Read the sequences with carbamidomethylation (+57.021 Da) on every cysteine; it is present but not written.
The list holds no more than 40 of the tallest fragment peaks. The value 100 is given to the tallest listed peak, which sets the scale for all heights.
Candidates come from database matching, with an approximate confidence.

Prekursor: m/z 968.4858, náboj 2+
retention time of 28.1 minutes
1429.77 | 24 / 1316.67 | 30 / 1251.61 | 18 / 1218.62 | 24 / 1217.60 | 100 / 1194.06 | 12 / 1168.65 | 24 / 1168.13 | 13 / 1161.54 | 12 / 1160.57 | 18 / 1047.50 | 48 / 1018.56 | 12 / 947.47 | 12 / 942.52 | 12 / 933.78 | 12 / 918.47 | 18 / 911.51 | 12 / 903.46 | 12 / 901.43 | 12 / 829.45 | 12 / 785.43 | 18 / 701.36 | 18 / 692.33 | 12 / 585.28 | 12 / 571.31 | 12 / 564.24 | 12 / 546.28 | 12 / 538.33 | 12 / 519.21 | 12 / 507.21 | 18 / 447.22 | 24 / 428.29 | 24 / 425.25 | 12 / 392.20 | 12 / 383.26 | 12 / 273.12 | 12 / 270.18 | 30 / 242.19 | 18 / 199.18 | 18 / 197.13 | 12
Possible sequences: {"ASNFSLVGIEGSDIVDANK": "99%"}
Modifications: none
Precursor error: -0.8 ppm
Cleavages seen: 9 of 18
Residues whose order the peaks leave open: A1-N3, F4-S5, G11-I14, D16-K19
Peaks accounted for: 270.18: int. LVG; 273.12: b3; 447.22: y4; 507.21: b5; 546.28: y5; 701.36: b7-H2O; 901.43: y9-NH3; 918.47: y9; 1047.50: y10; 1160.57: y11; 1217.60: y12; 1316.67: y13; 1429.77: y14

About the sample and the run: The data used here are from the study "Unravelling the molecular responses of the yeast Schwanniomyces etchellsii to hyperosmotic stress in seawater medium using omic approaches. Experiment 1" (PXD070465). Sample conditions: organism: Schwanniomyces etchellsii; strain: CECT 11406; material: yeast cells. enzyme=trypsin. Recorded on TripleTOF 6600+.